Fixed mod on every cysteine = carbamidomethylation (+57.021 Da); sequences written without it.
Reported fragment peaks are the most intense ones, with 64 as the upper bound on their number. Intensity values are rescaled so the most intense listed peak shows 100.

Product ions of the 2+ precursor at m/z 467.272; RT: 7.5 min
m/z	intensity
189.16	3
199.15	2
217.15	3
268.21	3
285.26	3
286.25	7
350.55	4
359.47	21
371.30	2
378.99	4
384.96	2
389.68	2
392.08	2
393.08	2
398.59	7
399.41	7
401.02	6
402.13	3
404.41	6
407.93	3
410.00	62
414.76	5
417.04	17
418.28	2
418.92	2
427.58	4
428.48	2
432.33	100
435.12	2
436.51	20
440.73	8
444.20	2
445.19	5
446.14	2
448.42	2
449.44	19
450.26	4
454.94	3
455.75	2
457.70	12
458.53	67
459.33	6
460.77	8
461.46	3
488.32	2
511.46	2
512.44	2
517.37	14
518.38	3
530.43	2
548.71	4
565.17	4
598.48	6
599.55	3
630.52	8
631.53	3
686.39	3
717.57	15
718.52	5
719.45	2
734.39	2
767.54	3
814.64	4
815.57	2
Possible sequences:
  DTSLIRKT - moderate
  DTSLRLKT - very weak
Marked peaks, assuming the first: 189.16 (a2), 199.15 (b2-H2O), 217.15 (b2), 286.25 (b3-H2O), 359.47 (y6(2+)), 404.41 (y3), 410.00 (y7(2+)), 417.04 (b4), 458.53 (prec-H2O(2+)), 517.37 (y4), 518.38 (y4 M+1), 630.52 (y5), 631.53 (y5 M+1), 686.39 (b6), 717.57 (y6), 718.52 (y6 M+1), 814.64 (b7), 815.57 (b7 M+1)

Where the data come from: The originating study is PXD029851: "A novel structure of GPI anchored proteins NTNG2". Biological source: Homo sapiens. The sample was digested using chymotrypsin. The data come from LTQ Orbitrap Velos. Fragment tolerance: 0.5 m/z.